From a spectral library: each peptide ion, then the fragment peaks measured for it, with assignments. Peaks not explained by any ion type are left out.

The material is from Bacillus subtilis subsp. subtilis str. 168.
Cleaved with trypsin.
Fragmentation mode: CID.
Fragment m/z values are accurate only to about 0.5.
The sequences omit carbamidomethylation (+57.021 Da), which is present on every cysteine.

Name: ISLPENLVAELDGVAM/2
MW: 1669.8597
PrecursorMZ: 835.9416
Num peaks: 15
605.38 24 y6+
734.61 26 y7+
767.54 28 b7+
805.34 100 y8+
806.39 40 y8+ 13C
826.82 24 parent-H2O++
848.61 19 b8-H2O+
866.59 38 b8+
867.73 20 b8+ 13C
904.55 40 y9+
1017.65 17 y10+
1066.50 27 b10+
1357.85 17 y13+
1450.97 37 b14+
1452.03 22 b14+ 13C
Reliability: secure, 99%